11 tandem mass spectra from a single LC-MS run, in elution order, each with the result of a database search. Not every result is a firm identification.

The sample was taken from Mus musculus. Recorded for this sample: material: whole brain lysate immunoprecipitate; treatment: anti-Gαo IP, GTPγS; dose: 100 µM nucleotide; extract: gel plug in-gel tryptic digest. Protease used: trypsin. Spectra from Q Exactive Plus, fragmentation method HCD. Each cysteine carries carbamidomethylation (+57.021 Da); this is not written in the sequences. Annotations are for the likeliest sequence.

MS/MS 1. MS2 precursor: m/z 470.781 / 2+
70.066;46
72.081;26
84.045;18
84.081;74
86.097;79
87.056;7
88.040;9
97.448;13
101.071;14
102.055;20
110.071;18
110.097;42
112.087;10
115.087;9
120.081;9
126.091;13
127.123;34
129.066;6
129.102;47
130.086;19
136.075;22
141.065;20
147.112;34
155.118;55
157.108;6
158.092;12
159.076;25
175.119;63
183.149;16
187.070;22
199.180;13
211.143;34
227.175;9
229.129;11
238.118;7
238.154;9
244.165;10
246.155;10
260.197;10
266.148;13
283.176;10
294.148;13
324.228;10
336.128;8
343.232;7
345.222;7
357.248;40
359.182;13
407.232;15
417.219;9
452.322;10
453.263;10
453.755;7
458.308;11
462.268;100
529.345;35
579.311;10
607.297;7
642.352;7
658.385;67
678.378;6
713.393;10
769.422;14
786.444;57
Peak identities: {"175.119": "y1 +R", "246.155": "y2 +A", "345.222": "y3 +V", "458.308": "y4 +L", "529.345": "y5 +A", "658.385": "y6 +E", "786.444": "y7 +Q", "155.118": "b1 +(+26.02)-K", "283.176": "b2 +Q", "157.108": "y1-H2O", "158.092": "y1-NH3", "229.129": "y2-NH3", "769.422": "y7-NH3", "266.148": "b2-NH3", "579.311": "b5-NH3", "678.378": "b6-NH3", "127.123": "a1", "462.268": "precursor-NH3²⁺", "72.081": "Imm-V", "84.045": "Imm-E-H2O", "84.081": "Imm-K-NH3", "86.097": "Imm-L/I", "101.071": "Imm-Q", "102.055": "Imm-E", "112.087": "Imm-R-NH3"}
First choice: (+26.02)-KQEALVAR 0.90

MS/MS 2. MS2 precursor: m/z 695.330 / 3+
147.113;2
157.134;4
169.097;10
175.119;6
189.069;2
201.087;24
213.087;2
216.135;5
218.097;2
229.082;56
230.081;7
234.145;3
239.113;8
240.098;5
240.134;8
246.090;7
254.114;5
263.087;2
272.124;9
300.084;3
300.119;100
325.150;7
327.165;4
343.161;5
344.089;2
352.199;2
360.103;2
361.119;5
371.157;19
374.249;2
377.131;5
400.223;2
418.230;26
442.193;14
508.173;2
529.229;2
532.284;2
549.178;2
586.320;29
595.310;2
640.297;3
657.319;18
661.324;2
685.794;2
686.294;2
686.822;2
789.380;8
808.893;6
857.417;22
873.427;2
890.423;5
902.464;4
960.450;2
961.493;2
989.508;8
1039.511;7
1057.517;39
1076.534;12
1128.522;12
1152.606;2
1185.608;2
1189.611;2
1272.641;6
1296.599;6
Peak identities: {"147.113": "y1 +K", "234.145": "y2 +S", "418.230": "y4 +PS", "586.320": "y6 +PA", "873.427": "y9 +SAE", "1057.517": "y11 +PS", "1185.608": "y12 +K", "1272.641": "y13 +S", "808.893": "y17²⁺", "857.417": "y18²⁺ +P", "229.082": "b2 +(+26.02)-SD", "300.119": "b3 +A", "371.157": "b4 +A", "216.135": "y2-H2O", "400.223": "y4-H2O", "1039.511": "y11-H2O", "201.087": "a2", "272.124": "a3", "343.161": "a4", "169.097": "AP internal", "240.134": "AAP internal", "327.165": "PAAS internal", "442.193": "PAASD internal", "529.229": "PAASDS internal"}
First choice: (+26.02)-SDAAPAASDSKPSSAEPAPSSK 0.90

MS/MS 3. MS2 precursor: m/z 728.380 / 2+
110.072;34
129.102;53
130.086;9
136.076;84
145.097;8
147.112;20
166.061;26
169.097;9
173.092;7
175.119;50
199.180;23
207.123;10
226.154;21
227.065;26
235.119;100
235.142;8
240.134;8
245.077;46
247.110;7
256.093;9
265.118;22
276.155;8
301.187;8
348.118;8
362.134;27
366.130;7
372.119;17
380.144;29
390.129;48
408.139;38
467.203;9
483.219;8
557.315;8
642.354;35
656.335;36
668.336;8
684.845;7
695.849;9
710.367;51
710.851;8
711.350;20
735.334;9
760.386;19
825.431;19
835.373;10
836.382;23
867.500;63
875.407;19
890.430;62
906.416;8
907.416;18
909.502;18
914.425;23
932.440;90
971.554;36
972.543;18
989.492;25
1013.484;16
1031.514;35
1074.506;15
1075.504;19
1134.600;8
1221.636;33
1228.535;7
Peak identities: {"175.119": "y1 +R", "642.354": "y6", "867.500": "y8 +PK", "173.092": "b2 +TA", "145.097": "a2"}
First choice: TAEGTEPKPQ(+0.98)GAIR 0.25; PHSYPALSAEQKK 0.15; another sequence or form 0.60
More than one sequence is compatible with the scan.

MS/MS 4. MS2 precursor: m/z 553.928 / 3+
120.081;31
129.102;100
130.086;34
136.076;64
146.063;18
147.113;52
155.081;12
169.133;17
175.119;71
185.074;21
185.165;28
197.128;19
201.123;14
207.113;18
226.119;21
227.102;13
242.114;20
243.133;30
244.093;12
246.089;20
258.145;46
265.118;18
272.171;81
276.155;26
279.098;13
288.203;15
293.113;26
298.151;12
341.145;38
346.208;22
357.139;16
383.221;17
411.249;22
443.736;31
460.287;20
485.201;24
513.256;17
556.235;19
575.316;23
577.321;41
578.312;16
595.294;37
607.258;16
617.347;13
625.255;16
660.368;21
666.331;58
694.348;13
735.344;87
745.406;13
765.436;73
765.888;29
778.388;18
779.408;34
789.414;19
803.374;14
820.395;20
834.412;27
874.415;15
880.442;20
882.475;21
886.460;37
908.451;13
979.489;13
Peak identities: {"147.113": "y1 +K", "346.208": "y3 +AQ", "660.368": "y6 +NTV", "789.414": "y7 +E", "886.460": "y8 +P", "443.736": "y8²⁺", "242.114": "b2 +(+26.02)-NT", "357.139": "b3 +D", "485.201": "b4 +Q", "556.235": "b5 +A", "129.102": "y1-H2O", "130.086": "y1-NH3", "258.145": "y2-NH3", "625.255": "b6-H2O"}
First choice: (+26.02)-NTDQASMPENTVAQK 0.85; another sequence or form 0.15

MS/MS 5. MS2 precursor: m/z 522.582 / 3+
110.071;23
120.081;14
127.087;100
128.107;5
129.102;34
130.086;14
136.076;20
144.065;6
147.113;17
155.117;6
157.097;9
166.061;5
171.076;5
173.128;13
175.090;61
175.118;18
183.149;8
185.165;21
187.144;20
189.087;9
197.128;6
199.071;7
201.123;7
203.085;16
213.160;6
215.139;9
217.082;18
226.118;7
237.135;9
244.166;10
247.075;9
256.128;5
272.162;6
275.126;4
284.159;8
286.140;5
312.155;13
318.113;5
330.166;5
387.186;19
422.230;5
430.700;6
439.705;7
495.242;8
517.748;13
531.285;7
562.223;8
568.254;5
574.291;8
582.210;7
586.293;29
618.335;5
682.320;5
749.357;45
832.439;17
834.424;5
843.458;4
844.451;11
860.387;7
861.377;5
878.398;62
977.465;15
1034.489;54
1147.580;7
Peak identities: {"175.118": "y1 +R", "586.293": "y5", "749.357": "y6 +Y", "878.398": "y7 +E", "439.705": "y7²⁺", "977.465": "y8 +V", "1034.489": "y9 +G", "517.748": "y9²⁺", "1147.580": "y10 +L", "574.291": "y10²⁺", "682.320": "y12²⁺ +DT", "203.085": "b2 +AM", "318.113": "b3 +D", "860.387": "y7-H2O", "861.377": "y7-NH3", "430.700": "y7-H2O²⁺", "175.090": "a2", "129.102": "GV-CO internal", "157.097": "GV internal", "187.144": "TL-CO internal", "189.087": "DT-CO internal", "197.128": "TL-H2O internal", "199.071": "DT-H2O internal", "215.139": "TL internal", "217.082": "DT internal", "226.118": "D(-18.01)K internal", "247.075": "MD internal", "272.162": "TLG internal", "286.140": "GVE internal", "312.155": "DTL-H2O internal", "330.166": "DTL internal", "387.186": "DTLG internal", "136.076": "Imm-Y"}
First choice: AMDTLGVEYGD(-18.01)KER 0.55; AMDTLGVEYGDKE(-18.01)R 0.35
The site of the modification is ambiguous.

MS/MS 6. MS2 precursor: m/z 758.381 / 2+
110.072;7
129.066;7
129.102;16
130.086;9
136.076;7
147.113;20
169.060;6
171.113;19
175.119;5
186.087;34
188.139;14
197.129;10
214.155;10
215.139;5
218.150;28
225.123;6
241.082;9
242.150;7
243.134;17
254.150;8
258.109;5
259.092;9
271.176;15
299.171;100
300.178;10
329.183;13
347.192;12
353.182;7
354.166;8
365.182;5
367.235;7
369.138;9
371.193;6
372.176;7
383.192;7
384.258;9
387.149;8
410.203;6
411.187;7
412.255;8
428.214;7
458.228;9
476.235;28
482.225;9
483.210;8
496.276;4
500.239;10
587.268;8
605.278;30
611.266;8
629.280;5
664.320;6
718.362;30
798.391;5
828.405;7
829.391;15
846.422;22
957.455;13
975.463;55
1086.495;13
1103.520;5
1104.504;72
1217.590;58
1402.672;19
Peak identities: {"147.113": "y1 +K", "218.150": "y2 +A", "347.192": "y3 +E", "476.235": "y4 +Q(+0.98)", "605.278": "y5 +E", "718.362": "y6 +L", "846.422": "y7 +Q", "975.463": "y8 +E", "1104.504": "y9 +E", "1217.590": "y10 +L", "1402.672": "y12 +GQ", "171.113": "b2 +IG", "299.171": "b3 +Q", "412.255": "b4 +L", "129.102": "y1-H2O", "130.086": "y1-NH3", "329.183": "y3-H2O", "458.228": "y4-H2O", "587.268": "y5-H2O", "828.405": "y7-H2O", "829.391": "y7-NH3", "957.455": "y8-H2O", "1086.495": "y9-H2O", "664.320": "y11-H2O²⁺", "271.176": "a3", "384.258": "a4", "186.087": "GQ internal", "214.155": "QL-CO internal", "215.139": "LE-CO internal", "225.123": "LE-H2O internal", "241.082": "EE-H2O internal", "242.150": "QL internal", "243.134": "LE internal", "258.109": "EQ internal", "259.092": "EE internal", "353.182": "QLE-H2O internal", "354.166": "LEE-H2O internal", "369.138": "EEQ-H2O internal", "371.193": "QLE internal", "372.176": "LEE internal", "387.149": "EEQ internal", "428.214": "GQLE internal", "500.239": "QLEE internal"}
First choice: IGQLEEQLEQ(+0.98)EAK 0.99

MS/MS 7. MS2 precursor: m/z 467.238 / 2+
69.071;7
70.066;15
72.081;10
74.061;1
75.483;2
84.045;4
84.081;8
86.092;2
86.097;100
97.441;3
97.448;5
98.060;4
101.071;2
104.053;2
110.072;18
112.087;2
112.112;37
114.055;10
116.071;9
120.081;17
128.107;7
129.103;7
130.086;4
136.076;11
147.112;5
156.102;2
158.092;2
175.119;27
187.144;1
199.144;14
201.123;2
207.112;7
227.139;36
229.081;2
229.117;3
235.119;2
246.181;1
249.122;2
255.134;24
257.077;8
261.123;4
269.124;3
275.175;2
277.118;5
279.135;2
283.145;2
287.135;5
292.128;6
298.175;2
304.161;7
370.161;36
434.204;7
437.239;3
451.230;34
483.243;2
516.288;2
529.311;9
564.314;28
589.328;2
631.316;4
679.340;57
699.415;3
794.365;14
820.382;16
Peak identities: {"175.119": "y1 +R", "304.161": "y2 +E", "451.230": "y3 +F", "564.314": "y4 +I", "679.340": "y5 +D", "794.365": "y6 +D", "255.134": "b2 +(+26.02)-ID", "370.161": "b3 +D", "483.243": "b4 +I", "158.092": "y1-NH3", "287.135": "y2-NH3", "434.204": "y3-NH3", "112.112": "a1", "227.139": "a2", "201.123": "DI-CO internal", "229.117": "DI internal", "249.122": "FE-CO internal", "277.118": "FE internal", "84.045": "Imm-E-H2O", "86.097": "Imm-L/I", "112.087": "Imm-R-NH3", "120.081": "Imm-F"}
First choice: (+26.02)-IDDIFER 0.85; another sequence or form 0.15

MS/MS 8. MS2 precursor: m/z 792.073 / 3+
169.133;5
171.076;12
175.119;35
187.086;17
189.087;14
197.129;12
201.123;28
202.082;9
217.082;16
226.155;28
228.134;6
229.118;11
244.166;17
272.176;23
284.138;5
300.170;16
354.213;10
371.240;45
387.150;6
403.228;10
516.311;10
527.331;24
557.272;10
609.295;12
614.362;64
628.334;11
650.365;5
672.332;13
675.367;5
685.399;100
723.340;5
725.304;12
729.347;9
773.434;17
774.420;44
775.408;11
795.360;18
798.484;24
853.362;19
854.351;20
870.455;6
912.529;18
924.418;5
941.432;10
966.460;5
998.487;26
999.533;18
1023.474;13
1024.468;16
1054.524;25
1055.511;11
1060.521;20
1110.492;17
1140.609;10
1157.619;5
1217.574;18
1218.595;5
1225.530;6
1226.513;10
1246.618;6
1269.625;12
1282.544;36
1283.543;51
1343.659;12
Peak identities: {"175.119": "y1 +R", "371.240": "y3 +PV", "527.331": "y5 +GV", "614.362": "y6 +S", "685.399": "y7 +A", "798.484": "y8 +L", "912.529": "y9 +N", "1157.619": "y12 +GTS", "217.082": "b2 +SE", "941.432": "b8", "1054.524": "b9 +I", "1217.574": "b10 +Y", "609.295": "b10²⁺", "354.213": "y3-NH3", "1140.609": "y12-NH3", "387.150": "b4-H2O", "924.418": "b8-NH3", "189.087": "a2", "650.365": "PK(+27.99)PWI internal"}
First choice: SETSPK(+27.99)PWIYGTSNLASGVPVR 0.45; SET(+27.99)SPKPWIYGTSNLASGVPVR 0.20; SETS(+27.99)PKPWIYGTSNLASGVPVR 0.15; another sequence or form 0.20
The site of the modification is ambiguous.

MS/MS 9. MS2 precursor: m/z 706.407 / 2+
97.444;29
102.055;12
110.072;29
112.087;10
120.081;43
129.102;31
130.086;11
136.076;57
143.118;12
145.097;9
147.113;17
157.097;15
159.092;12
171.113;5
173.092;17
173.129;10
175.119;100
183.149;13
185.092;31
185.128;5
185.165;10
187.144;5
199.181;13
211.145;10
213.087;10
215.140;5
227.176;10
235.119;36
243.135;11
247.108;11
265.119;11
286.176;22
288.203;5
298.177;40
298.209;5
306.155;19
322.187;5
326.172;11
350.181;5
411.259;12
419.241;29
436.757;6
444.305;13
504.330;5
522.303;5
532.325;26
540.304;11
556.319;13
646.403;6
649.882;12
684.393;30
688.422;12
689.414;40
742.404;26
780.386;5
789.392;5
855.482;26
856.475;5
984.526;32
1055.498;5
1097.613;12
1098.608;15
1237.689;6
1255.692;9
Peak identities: {"175.119": "y1 +R", "444.305": "y3 +IR", "436.757": "y6²⁺ +LEW", "211.145": "b2 +(+26.02)-LA", "298.177": "b3 +S", "540.304": "b5 +EL", "1237.689": "b10", "742.404": "y5-NH3", "855.482": "y6-NH3", "1097.613": "y8-NH3", "1255.692": "y10-NH3", "183.149": "a2", "102.055": "Imm-E", "112.087": "Imm-R-NH3", "159.092": "Imm-W", "1098.608": "y8-NH3 isotope"}
First choice: (+26.02)-LASELLEWIRR 0.70; (+26.02)-LASLELEWIRR 0.15
These differ by one swap of neighbours.

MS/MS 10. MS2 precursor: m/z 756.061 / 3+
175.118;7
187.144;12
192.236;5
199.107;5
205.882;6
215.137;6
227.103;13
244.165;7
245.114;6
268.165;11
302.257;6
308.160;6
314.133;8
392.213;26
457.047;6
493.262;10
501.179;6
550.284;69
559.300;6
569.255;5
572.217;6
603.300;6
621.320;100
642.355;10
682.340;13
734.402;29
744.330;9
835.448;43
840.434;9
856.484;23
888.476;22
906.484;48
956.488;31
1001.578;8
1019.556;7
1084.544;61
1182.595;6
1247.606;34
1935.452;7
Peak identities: {"392.213": "y4", "493.262": "y5 +T", "550.284": "y6 +G", "621.320": "y7 +A", "734.402": "y8 +I", "835.448": "y9 +T", "906.484": "y10 +A", "245.114": "b2 +(+42.01)-TT", "744.330": "b6", "956.488": "b8 +LV", "1084.544": "b9 +Q", "1247.606": "b10 +Y", "603.300": "y7-H2O", "888.476": "y10-H2O", "227.103": "b2-H2O", "314.133": "b3-H2O", "187.144": "TI-CO internal", "215.137": "TI internal"}
First choice: (+42.01)-TTSFQHLVQYLATIAGTSGTK 0.85; another sequence or form 0.15

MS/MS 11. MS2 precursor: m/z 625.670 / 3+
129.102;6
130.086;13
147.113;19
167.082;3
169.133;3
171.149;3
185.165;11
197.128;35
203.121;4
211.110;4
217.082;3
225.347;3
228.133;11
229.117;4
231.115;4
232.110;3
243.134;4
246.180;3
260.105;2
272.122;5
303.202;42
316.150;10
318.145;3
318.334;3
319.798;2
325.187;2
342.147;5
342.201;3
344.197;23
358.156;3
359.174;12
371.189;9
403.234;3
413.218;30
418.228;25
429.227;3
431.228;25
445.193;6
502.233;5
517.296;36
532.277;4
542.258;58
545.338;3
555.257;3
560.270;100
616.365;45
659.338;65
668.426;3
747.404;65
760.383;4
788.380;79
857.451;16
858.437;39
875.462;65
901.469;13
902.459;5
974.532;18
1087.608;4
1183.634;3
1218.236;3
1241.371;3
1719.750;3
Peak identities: {"147.113": "y1 +K", "246.180": "y2 +V", "303.202": "y3 +G", "418.228": "y4 +D", "517.296": "y5 +V", "616.365": "y6 +V", "747.404": "y7 +M", "875.462": "y8 +Q", "974.532": "y9 +V", "1087.608": "y10 +L", "197.128": "b2 +(+26.02)-LG", "344.197": "b3 +F", "431.228": "b4 +S", "560.270": "b5 +E", "659.338": "b6 +V", "788.380": "b7 +E", "901.469": "b8 +L", "129.102": "y1-H2O", "130.086": "y1-NH3", "857.451": "y8-H2O", "858.437": "y8-NH3", "429.227": "y8-H2O²⁺", "413.218": "b4-H2O", "542.258": "b5-H2O", "169.133": "a2", "403.234": "a4", "532.277": "a5", "760.383": "a7", "203.121": "MV-CO internal", "217.082": "SE internal", "228.133": "VQ internal", "229.117": "EV internal", "231.115": "MV internal", "232.110": "QM-CO internal", "243.134": "EL internal", "260.105": "QM internal", "272.122": "VDG internal", "316.150": "SEV internal", "342.201": "VEL internal", "359.174": "VQM internal", "371.189": "VVDG internal", "445.193": "SEVE internal"}
First choice: (+26.02)-LGFSEVELVQMVVDGVK 0.90